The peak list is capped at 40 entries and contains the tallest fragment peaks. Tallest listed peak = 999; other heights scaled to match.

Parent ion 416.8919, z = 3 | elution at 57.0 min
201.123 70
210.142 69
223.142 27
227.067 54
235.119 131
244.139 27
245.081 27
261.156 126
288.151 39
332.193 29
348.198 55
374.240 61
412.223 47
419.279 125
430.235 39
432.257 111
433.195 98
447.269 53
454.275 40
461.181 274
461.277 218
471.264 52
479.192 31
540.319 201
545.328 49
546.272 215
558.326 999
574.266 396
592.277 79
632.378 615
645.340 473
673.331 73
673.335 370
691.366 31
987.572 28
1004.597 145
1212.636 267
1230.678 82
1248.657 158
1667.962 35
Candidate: EDPHIVPSINK
Confidence: near certain
Other possibilities: none close
Formula: C55H89N15O18; Residues the ladder does not order: E1-D2, N10-K11
Explained peaks: 227.07: b2-H2O | 235.12: internal PH | 245.08: b2 | 261.16: y2 | 374.24: y3 | 412.22: internal PSIN | 454.28: y8++ | 461.18: b4-H2O | 461.28: y4 | 479.19: b4 | 540.32: y5-H2O | 558.33: y5 | 574.27: b5-H2O | 592.28: b5 | 673.33: b6-H2O | 987.57: y9-NH3 | 1004.60: y9

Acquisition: Source organism: Xenopus laevis. Sample conditions: material: chromatin immunoprecipitate from sperm nuclei replicated in egg extract; extract: formaldehyde cross-linked chromatin immunoprecipitation, in-gel tryptic digest. The digest was prepared with trypsin. Tandem mass spectra were obtained on TripleTOF 4600.